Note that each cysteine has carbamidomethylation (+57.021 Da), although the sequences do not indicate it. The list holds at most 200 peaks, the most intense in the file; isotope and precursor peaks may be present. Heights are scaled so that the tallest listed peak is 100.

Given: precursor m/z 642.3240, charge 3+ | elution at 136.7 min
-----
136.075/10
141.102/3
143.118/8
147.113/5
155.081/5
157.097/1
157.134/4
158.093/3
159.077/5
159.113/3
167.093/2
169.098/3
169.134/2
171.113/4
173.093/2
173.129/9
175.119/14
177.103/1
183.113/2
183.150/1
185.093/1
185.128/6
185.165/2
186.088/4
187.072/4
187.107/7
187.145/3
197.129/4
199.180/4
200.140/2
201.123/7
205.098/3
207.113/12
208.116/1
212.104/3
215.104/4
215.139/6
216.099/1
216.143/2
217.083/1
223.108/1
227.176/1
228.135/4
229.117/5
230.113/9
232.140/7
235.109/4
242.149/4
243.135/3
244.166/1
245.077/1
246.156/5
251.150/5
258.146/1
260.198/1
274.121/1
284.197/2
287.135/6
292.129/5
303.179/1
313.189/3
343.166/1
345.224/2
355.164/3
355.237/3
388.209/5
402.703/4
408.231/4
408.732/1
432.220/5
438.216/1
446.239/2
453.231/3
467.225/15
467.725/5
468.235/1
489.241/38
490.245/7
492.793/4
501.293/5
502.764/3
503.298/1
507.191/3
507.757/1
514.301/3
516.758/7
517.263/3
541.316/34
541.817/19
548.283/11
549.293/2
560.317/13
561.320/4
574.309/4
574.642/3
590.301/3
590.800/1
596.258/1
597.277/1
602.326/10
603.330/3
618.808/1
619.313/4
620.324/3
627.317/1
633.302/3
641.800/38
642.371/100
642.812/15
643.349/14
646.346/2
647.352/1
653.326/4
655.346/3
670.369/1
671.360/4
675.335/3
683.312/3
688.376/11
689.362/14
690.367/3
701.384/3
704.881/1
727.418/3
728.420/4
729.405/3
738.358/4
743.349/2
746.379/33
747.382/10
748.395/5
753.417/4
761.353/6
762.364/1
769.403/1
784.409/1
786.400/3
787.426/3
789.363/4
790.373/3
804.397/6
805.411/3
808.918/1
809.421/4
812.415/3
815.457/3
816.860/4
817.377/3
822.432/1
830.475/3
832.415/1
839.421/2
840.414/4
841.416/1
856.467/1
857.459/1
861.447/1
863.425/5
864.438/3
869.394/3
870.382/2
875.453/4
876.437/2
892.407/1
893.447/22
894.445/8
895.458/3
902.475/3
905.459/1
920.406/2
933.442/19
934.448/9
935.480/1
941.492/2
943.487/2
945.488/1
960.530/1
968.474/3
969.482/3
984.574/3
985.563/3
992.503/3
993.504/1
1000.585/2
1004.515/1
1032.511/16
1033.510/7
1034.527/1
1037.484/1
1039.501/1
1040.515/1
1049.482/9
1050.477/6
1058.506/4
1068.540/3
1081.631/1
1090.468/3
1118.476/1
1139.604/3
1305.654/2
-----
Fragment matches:
* 143.118 = LG-CO internal
* 158.093 = y1-NH3
* 159.077 = EG-CO internal
* 171.113 = LG internal
* 173.129 = IS-CO internal
* 175.119 = y1
* 177.103 = FG-CO internal
* 183.113 = IS-H2O internal
* 187.072 = EG internal
* 201.123 = IS internal
* 205.098 = FG internal
* 217.083 = TD internal
* 229.117 = EV internal
* 232.140 = y2
* 242.149 = LGA internal
* 245.077 = DE internal
* 251.150 = b2
* 258.146 = GSL internal
* 292.129 = FGS internal
* 388.209 = b3
* 402.703 = b7^2
* 432.220 = y4
* 467.225 = b8^2
* 467.725 = b8^2 13C
* 489.241 = y5
* 490.245 = y5 13C
* 501.293 = b4
* 507.757 = b9-H2O^2
* 516.758 = b9^2
* 517.263 = b9^2 13C
* 602.326 = y6
* 603.330 = y6 13C
* 618.808 = b11^2
* 671.360 = b6-H2O
* 746.379 = y8
* 747.382 = y8 13C
* 804.397 = b7
* 893.447 = y9
* 894.445 = y9 13C
* 933.442 = b8
* 934.448 = b8 13C
* 1004.515 = a9
* 1032.511 = b9
* 1033.510 = b9 13C
Assignment: LHHISTDEVFGSLGAEGR, near certain
Mods: none | Monoisotopic mass: 1923.9439 Da | Matched intensity: 33% | Bond coverage: 13 of 17 | Stretches of unproven order: L1-H2, S5-D7, A15-E16

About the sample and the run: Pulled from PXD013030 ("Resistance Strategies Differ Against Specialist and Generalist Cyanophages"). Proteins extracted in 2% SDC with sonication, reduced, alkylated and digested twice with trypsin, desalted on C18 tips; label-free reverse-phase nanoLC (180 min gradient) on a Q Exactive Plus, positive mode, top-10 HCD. Experimental condition: organism: Synechococcus; treatment: cyanophage infection. Proteins were digested with trypsin. Peptides were fragmented with HCD.